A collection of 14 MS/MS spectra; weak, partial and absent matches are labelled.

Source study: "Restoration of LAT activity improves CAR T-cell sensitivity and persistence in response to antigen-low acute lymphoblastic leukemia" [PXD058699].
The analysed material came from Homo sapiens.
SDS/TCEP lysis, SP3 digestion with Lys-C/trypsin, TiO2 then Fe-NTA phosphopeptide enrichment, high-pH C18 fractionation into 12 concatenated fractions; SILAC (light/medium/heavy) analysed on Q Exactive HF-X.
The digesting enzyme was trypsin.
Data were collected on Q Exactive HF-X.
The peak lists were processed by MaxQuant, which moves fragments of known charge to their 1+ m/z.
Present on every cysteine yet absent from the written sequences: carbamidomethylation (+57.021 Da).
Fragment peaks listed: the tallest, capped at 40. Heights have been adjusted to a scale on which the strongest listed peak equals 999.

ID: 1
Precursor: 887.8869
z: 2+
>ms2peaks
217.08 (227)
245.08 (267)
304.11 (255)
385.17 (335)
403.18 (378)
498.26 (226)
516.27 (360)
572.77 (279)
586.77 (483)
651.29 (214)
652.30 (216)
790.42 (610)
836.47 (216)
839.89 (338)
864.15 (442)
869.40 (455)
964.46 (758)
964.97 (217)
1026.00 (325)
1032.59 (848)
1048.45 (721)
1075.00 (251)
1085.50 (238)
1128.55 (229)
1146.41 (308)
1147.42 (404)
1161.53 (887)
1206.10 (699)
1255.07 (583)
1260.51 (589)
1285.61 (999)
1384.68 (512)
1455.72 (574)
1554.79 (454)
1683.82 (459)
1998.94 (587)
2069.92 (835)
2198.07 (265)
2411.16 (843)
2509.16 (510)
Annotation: b2 at 217.08; b3 at 304.11; b4-H2O at 385.17; b4 at 403.18; b5-H2O at 498.26; b5 at 516.27; y5 at 651.29; y9-H3PO4 at 1048.45; y10-H3PO4 at 1161.53
Possible sequences:
#1 TDSVIIADQT[Phospho]PTPT[Phospho]R [toss-up]
#2 TDSVIIADQT[Phospho]PT[Phospho]PTR [toss-up]

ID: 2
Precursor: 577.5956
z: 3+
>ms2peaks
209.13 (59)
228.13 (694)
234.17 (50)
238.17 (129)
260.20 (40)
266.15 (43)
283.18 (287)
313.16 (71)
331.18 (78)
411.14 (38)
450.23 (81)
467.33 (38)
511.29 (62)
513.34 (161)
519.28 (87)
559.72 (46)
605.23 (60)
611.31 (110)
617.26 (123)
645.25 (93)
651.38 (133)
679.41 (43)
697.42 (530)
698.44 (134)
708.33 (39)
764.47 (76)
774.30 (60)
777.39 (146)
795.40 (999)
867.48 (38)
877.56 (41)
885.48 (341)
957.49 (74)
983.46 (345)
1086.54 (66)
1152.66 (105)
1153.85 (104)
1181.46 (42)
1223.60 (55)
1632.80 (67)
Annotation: y2 at 260.20; b3-H3PO4 at 313.16; b3 at 411.14; b10 2+ at 605.23; a5 at 617.26; b5 at 645.25; b6 at 774.30; y8 at 957.49; y9 at 1086.54; y10 at 1223.60
Possible sequences:
#1 SRS[Phospho]PHEAGFCVYLK [toss-up]
#2 S[Phospho]RSPHEAGFCVYLK [toss-up]

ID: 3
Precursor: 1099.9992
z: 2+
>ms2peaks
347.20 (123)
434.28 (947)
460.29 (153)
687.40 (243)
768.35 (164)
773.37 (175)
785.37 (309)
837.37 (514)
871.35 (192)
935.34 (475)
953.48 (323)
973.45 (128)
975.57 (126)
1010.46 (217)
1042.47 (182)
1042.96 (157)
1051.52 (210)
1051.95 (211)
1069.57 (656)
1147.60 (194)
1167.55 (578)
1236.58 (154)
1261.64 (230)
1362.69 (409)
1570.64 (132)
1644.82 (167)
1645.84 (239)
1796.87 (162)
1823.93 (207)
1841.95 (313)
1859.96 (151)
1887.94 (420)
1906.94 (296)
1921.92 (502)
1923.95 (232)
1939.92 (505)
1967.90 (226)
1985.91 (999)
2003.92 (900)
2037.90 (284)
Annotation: y3 at 347.20; y4 at 460.29; y11 at 1147.60; y12 at 1261.64; y13 at 1362.69; y16 at 1644.82; y16 iso1 at 1645.84
Possible sequences:
#1 S[Phospho]QATSPGQTNGDSSLEVLATR [toss-up]
#2 SQATS[Phospho]PGQTNGDSSLEVLATR [long shot]
#3 SQAT[Phospho]SPGQTNGDSSLEVLATR [long shot]

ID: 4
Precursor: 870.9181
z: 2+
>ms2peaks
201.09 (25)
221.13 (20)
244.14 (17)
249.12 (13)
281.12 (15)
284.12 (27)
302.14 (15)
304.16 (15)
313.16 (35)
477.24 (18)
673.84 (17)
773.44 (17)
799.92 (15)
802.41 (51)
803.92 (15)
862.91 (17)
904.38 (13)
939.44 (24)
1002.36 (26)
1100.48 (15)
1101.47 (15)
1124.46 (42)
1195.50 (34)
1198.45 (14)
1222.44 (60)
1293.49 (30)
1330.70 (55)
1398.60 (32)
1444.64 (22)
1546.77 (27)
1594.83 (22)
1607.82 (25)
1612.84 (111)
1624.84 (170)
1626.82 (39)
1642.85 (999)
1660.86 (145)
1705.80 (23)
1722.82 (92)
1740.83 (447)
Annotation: b2 at 244.14; b3-H3PO4 at 313.16; y4 at 477.24; y7 at 802.41; b9 at 939.44; y13 at 1330.70; p at 1740.83
Possible sequences:
#1 RSS[Phospho]GTSGLLPVEQSSR [likely]
#2 RS[Phospho]SGTSGLLPVEQSSR [long shot]

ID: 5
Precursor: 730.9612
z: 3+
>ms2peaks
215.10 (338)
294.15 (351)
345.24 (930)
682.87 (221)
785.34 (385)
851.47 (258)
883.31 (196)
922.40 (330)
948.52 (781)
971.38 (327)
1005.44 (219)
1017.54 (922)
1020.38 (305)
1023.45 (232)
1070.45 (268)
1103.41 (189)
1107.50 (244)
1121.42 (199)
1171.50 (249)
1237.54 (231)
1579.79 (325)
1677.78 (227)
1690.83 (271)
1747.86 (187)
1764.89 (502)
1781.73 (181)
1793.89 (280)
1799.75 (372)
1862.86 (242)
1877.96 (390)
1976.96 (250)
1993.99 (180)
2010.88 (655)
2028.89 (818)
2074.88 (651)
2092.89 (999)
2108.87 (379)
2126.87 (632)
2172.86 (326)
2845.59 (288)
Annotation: y2 at 294.15; b7-H3PO4 at 785.34; b7 at 883.31; b8-H3PO4 at 922.40; y8 at 971.38; b8 at 1020.38; b9-H3PO4 at 1023.45; y9 at 1070.45; b9-H2O at 1103.41; y10-CH4SO at 1107.50; b9 at 1121.42; y10 at 1171.50; b11-H3PO4 at 1237.54; b16-H3PO4 at 1799.75
Possible sequences:
#1 RVSS[Phospho]DEEHTVDSCISDM[Oxidation]K [toss-up]
#2 RVS[Phospho]SDEEHTVDSCISDM[Oxidation]K [long shot]

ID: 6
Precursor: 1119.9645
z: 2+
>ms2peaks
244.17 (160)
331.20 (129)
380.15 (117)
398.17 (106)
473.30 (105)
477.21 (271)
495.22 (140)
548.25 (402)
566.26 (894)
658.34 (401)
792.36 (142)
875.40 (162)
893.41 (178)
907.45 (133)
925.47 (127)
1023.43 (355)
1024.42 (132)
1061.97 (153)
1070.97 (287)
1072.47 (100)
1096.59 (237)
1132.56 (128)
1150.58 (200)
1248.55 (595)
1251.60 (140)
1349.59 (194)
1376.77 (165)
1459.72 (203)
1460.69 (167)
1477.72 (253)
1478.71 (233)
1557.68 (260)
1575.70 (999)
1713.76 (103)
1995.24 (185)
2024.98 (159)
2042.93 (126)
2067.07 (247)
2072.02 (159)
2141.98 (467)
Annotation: y2 at 244.17; y3 at 331.20; b5-H3PO4 at 398.17; b6-H3PO4 at 495.22; b7-H3PO4 at 566.26; y6 at 658.34; b9-H3PO4 at 792.36; b10-H3PO4 at 893.41; y9-H3PO4 at 925.47; y9 at 1023.43; p-H3PO4 2+ at 1070.97; y11-H3PO4 at 1150.58; y11 at 1248.55; y12-H3PO4 at 1251.60; y12 at 1349.59; y14-H3PO4 at 1477.72; y14-H2O at 1557.68; y14 at 1575.70
Possible sequences:
#1 EGAAS[Phospho]PAPETPQPTS[Phospho]PETSPK [likely]
#2 EGAAS[Phospho]PAPETPQPT[Phospho]SPETSPK [long shot]

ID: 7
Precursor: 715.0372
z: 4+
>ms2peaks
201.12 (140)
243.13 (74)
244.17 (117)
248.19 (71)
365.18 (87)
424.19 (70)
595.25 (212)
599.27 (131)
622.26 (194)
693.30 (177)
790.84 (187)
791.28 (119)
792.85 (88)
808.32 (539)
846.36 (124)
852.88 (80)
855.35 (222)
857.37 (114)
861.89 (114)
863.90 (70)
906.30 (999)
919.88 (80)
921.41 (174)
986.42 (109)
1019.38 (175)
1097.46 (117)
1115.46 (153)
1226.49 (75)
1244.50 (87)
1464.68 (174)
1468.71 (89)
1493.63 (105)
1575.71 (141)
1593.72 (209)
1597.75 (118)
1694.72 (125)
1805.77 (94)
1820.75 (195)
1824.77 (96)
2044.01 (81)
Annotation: internal LE at 243.13; y2 at 244.17; b4 at 424.19; y5 at 595.25; b6-H3PO4 at 622.26; b7-H3PO4 at 693.30; y13 2+ at 790.84; b8-H3PO4 at 808.32; y14-H2O 2+ at 846.36; y14 2+ at 855.35; b8 at 906.30; y15 2+ at 919.88; b9-H3PO4 at 921.41; b9 at 1019.38; y12 at 1493.63; y15-H2O at 1820.75
Possible sequences:
#1 TAHNS[Phospho]EADLEESFNEHELEPSS[Phospho]PK [likely]
#2 TAHNS[Phospho]EADLEESFNEHELEPS[Phospho]SPK [long shot]
#3 T[Phospho]AHNSEADLEESFNEHELEPSS[Phospho]PK [long shot]

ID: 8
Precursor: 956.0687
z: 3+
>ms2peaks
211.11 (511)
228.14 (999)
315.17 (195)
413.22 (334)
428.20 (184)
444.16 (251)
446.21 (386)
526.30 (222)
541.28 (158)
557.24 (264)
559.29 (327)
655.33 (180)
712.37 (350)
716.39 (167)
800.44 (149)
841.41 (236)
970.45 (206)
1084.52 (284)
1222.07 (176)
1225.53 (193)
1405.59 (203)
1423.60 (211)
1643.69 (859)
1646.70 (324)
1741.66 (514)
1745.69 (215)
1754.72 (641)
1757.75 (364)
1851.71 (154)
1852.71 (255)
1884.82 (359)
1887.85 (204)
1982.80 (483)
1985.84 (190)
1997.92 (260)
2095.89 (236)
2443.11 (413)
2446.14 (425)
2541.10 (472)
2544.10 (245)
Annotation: b2-NH3 at 211.11; b2 at 228.14; b3 at 315.17; y3 at 413.22; y4 at 526.30; y6 at 712.37; y7 at 841.41; y8 at 970.45; y11-H3PO4 at 1225.53; y15-H3PO4 at 1741.66; y17-H3PO4 at 1982.80; y18-H3PO4 at 2095.89; y23-H3PO4 at 2541.10
Possible sequences:
#1 VQSGMGLILQGYES[Phospho]GS[Phospho]EEEGEIHEK [likely]
#2 VQSGMGLILQGY[Phospho]ESGS[Phospho]EEEGEIHEK [long shot]
#3 VQSGMGLILQGY[Phospho]ES[Phospho]GSEEEGEIHEK [long shot]

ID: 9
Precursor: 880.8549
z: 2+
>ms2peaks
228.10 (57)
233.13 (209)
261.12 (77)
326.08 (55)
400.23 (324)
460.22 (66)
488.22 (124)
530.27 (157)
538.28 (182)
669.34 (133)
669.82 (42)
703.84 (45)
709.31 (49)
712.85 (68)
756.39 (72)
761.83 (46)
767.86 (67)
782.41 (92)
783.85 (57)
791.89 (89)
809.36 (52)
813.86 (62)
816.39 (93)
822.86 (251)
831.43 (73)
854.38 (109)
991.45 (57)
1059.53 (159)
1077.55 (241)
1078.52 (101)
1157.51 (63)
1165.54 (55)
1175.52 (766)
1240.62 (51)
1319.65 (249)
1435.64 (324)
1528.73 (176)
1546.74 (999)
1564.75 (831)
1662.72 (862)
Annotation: b3-H3PO4 at 228.10; b3 at 326.08; y3 at 400.23; b5-H3PO4 at 488.22; y12-H2O 2+ at 709.31; y13-H3PO4 2+ at 712.85; y13 2+ at 761.83; b8-H3PO4 at 809.36; y7 at 854.38; y10-H3PO4 at 1077.55; y10-H2O at 1157.51; y10 at 1175.52; y11-H3PO4 at 1240.62; y12 at 1435.64
Possible sequences:
#1 S[Phospho]ASPYPSHSLSS[Phospho]PQR [likely]
#2 S[Phospho]ASPYPSHS[Phospho]LSSPQR [long shot]
#3 S[Phospho]ASPYPSHSLS[Phospho]SPQR [long shot]

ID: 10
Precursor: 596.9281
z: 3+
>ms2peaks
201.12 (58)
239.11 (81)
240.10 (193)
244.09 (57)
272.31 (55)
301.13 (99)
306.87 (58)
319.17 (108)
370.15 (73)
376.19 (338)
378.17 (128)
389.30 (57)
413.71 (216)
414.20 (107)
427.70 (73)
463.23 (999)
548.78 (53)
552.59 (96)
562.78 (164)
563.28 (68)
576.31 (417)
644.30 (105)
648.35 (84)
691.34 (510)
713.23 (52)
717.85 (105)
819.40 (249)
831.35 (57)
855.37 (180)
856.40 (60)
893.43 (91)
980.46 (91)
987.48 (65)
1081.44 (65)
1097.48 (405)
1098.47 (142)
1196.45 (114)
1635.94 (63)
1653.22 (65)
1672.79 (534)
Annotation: internal LS at 201.12; b2-H2O at 239.11; b2-NH3 at 240.10; internal QD at 244.09; internal YH at 301.13; y3 at 319.17; y4 at 376.19; y5 at 463.23; y11-H3PO4 2+ at 562.78; y6 at 576.31; y12-H3PO4 2+ at 644.30; y7 at 691.34; y13-H3PO4 2+ at 717.85; y8 at 819.40; b9-NH3 at 1196.45
Possible sequences:
#1 QQFYHS[Phospho]VQDLSGGSR [near certain]

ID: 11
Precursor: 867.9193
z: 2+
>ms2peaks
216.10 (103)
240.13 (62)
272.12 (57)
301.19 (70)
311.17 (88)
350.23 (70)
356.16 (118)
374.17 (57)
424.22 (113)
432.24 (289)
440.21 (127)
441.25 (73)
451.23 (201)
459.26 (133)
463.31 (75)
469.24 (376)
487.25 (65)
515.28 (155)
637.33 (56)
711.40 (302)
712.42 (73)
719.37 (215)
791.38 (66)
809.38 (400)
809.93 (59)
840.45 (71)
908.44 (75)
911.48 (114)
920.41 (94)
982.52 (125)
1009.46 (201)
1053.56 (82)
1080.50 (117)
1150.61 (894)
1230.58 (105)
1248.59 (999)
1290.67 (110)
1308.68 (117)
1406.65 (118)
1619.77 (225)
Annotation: b3 at 216.10; internal PAA at 240.13; b4-H2O at 311.17; y4 at 432.24; internal PAAAE at 440.21; a6 at 459.26; b6-H2O at 469.24; b6 at 487.25; y5-H3PO4 at 515.28; b8-H2O at 637.33; y7-H3PO4 at 711.40; y7-H2O at 791.38; y7 at 809.38; y8-H3PO4 at 840.45; b11-H2O at 908.44; y9-H3PO4 at 911.48; y8-H2O at 920.41; y10-H3PO4 at 982.52; y9 at 1009.46; y11-H3PO4 at 1053.56; y10 at 1080.50; y12-H3PO4 at 1150.61; y12-H2O at 1230.58; y12 at 1248.59; y14-H3PO4 at 1308.68; y14 at 1406.65
Possible sequences:
#1 GSALGTPAAAEPVT[Phospho]PTSK [near certain]

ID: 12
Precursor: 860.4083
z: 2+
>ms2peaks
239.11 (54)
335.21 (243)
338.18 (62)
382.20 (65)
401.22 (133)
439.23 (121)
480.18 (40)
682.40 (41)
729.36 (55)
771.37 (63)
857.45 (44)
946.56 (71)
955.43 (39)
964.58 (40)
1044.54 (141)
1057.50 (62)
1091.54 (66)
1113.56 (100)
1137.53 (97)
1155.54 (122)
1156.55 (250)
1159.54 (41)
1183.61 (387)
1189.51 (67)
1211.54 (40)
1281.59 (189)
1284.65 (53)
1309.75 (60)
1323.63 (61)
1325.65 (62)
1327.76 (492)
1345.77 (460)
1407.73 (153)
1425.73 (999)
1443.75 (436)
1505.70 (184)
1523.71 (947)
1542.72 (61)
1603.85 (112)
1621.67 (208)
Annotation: b3 at 338.18; y3 at 401.22; b4 at 439.23; y7-H3PO4 at 857.45; y7 at 955.43; y10-H3PO4 at 1183.61; y10 at 1281.59; y11-H3PO4 at 1284.65
Possible sequences:
#1 ISHTPQTPLYT[Phospho]PER [likely]
#2 ISHTPQT[Phospho]PLYTPER [long shot]

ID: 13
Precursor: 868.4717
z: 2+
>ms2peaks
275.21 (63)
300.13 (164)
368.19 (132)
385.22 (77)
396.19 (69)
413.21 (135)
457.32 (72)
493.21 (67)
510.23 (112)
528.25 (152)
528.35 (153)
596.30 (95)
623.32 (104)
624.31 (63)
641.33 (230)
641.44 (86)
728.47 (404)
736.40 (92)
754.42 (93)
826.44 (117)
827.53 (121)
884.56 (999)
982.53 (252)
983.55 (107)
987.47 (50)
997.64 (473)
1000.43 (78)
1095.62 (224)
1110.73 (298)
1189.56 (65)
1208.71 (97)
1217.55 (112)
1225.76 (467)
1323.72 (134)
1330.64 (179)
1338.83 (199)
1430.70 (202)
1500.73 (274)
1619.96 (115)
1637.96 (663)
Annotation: y2 at 275.21; b4 at 300.13; a5 at 385.22; b5-NH3 at 396.19; b5 at 413.21; y4-H3PO4 at 457.32; b6-H2O at 510.23; b6 at 528.25; y5-H3PO4 at 528.35; b7-H2O at 623.32; b7 at 641.33; y6-H3PO4 at 641.44; y7-H3PO4 at 728.47; b8-H2O at 736.40; b8 at 754.42; y7 at 826.44; y8-H3PO4 at 827.53; y9-H3PO4 at 884.56; y9 at 982.53; y10-H3PO4 at 997.64; y10 at 1095.62; y11-H3PO4 at 1110.73; y11 at 1208.71; y12-H3PO4 at 1225.76; y12 at 1323.72; b14-H2O at 1330.64; y13-H3PO4 at 1338.83
Possible sequences:
#1 GGGQLDLLGVSLAS[Phospho]LKK [very likely]

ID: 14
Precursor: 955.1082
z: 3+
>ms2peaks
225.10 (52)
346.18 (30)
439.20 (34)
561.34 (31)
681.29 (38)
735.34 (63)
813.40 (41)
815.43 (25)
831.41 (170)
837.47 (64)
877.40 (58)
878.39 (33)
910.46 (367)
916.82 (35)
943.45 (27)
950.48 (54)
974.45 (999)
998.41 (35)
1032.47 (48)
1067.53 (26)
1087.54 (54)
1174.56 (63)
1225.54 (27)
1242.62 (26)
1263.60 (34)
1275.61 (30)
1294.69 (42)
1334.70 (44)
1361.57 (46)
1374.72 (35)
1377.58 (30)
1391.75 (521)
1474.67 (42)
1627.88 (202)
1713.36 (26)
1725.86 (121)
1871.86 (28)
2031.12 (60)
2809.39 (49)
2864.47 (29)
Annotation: internal HS at 225.10; b3-H2O at 346.18; y7 2+ at 439.20; b12 2+ at 681.29; y7-CH4SO at 813.40; y7 at 877.40; y8-CH4SO at 910.46; b9-H3PO4 at 950.48; y8 at 974.45; y18-H2O 2+ at 1032.47; y9 at 1087.54; y10 at 1174.56; b12-H3PO4 at 1263.60; y11 at 1275.61; b12 at 1361.57; b13 at 1474.67; b17-H2O at 1871.86
Possible sequences:
#1 LSYPPHSVS[Phospho]PTDINTSLPPM[Oxidation]SSFHR [toss-up]
#2 LSYPPHS[Phospho]VSPTDINTSLPPM[Oxidation]SSFHR [long shot]
#3 LS[Phospho]YPPHSVSPTDINTSLPPM[Oxidation]SSFHR [long shot]